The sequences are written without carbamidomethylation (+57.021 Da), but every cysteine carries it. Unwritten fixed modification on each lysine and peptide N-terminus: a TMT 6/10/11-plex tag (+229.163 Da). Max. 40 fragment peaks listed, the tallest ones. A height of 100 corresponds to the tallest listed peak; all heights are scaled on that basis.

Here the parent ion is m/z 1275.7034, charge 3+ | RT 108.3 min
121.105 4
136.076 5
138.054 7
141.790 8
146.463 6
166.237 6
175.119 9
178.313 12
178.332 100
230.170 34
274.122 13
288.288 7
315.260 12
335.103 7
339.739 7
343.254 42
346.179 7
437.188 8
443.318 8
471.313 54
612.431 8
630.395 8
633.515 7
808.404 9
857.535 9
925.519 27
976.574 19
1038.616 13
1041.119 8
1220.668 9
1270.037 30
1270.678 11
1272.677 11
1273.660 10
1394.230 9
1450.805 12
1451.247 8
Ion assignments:
175.12 → y1 +R
630.40 → y6
857.54 → y8 +VQ
1272.68 → y12
1394.23 → y23^2
1450.81 → y24^2 +I
343.25 → b1 +I
471.31 → b2 +Q
925.52 → b6
1038.62 → b7 +I
976.57 → b13^2
1041.12 → b14^2 +E
1220.67 → b17^2 +NMN
315.26 → a1
443.32 → a2
1270.04 → p-NH3^3
230.17 → tag ion
Possible peptides: {"IQPLEDIISAVWKENMNLSEAQVQALALSR": 0.90}
Modifications: only the fixed ones; Calculated monoisotopic mass: 3824.0912 Da; Precursor mass error: -0.7 ppm; Intensity explained: 56%; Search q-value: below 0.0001; Taxon: Homo sapiens; Precursor neutral mass: 3824.088 Da

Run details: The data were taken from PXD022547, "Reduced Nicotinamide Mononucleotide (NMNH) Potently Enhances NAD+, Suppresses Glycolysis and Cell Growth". The material is from Homo sapiens. Conditions of this sample: material: cultured cells. The sample was digested using trypsin. The instrument in this experiment was Orbitrap Fusion Lumos; ions were fragmented by HCD.